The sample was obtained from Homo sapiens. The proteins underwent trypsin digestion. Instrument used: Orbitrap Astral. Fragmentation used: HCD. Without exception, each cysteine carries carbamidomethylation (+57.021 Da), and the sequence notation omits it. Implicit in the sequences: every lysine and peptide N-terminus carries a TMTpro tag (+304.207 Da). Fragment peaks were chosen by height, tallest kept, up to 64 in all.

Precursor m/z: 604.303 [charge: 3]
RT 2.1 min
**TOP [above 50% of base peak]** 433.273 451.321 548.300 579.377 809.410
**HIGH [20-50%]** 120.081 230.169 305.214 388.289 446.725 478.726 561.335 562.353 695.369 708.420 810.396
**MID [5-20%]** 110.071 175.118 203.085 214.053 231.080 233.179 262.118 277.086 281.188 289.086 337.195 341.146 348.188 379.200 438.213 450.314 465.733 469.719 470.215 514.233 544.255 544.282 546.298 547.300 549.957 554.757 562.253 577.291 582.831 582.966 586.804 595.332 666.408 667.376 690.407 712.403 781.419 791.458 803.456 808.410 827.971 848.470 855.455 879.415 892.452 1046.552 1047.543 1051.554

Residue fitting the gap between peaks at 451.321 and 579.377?
The gap comes to 128.056. The residue that fits is glutamine (Q), residue mass 128.059.

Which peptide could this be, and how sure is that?
QDFNM(ox)M(ox)EQK (prob. 99%)

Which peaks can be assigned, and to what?
120.081 F immonium, 262.118 int. FN, 277.086 int. M(ox)E, 305.214 cleaved tag, 433.273 b(1), 451.321 y(1), 548.300 b(2), 562.353 y(2)-NH3, 579.377 y(2), 582.966 parent-CH4SO^3+, 667.376 a(3), 690.407 y(3)-H2O, 695.369 b(3), 708.420 y(3), 781.419 a(4), 791.458 y(4)-CH4SO, 809.410 b(4), 855.455 y(4), 892.452 b(5)-CH4SO